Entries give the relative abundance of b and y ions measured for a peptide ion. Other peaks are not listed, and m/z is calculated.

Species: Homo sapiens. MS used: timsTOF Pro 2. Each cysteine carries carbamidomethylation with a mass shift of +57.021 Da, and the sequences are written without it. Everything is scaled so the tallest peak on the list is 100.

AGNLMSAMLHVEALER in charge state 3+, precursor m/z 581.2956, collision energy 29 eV
Mz 243.109 Int 60 <b3>;
Mz 427.230 Int 89 <y7²⁺>;
Mz 487.233 Int 29 <b5>;
Mz 488.283 Int 30 <y4>;
Mz 549.292 Int 65 <y9²⁺>;
Mz 584.811 Int 77 <y10²⁺>;
Mz 617.325 Int 28 <y5>;
Mz 628.327 Int 60 <y11²⁺>;
Mz 645.302 Int 35 <b7>;
Mz 693.847 Int 100 <y12²⁺>;
Mz 716.394 Int 31 <y6>;
Mz 750.389 Int 48 <y13²⁺>;
Mz 853.453 Int 65 <y7>;
Mz 966.537 Int 14 <y8>

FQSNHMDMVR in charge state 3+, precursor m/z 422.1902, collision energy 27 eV
Mz 203.118 Int 19 <y3²⁺>;
Mz 274.187 Int 8 <y2>;
Mz 276.134 Int 8 <b2>;
Mz 307.638 Int 16 <b5²⁺>;
Mz 363.166 Int 6 <b3>;
Mz 394.681 Int 39 <y6²⁺>;
Mz 405.228 Int 58 <y3>;
Mz 451.702 Int 13 <y7²⁺>;
Mz 495.218 Int 23 <y8²⁺>;
Mz 520.255 Int 59 <y4>;
Mz 614.268 Int 11 <b5>;
Mz 651.295 Int 100 <y5>;
Mz 788.354 Int 10 <y6>;
Mz 860.336 Int 6 <b7>;
Mz 902.397 Int 5 <y7>;
Mz 989.429 Int 8 <y8>

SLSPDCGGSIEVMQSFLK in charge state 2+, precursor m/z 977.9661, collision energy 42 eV
Mz 260.197 Int 57 <y2>;
Mz 288.155 Int 46 <b3>;
Mz 494.297 Int 100 <y4>;
Mz 500.235 Int 80 <b5>;
Mz 622.356 Int 41 <y5>;
Mz 660.266 Int 44 <b6>;
Mz 717.287 Int 46 <b7>;
Mz 753.396 Int 39 <y6>;
Mz 774.309 Int 37 <b8>;
Mz 852.465 Int 100 <y7>;
Mz 974.425 Int 22 <b10>;
Mz 981.507 Int 46 <y8>;
Mz 1103.467 Int 19 <b11>;
Mz 1202.536 Int 19 <b12>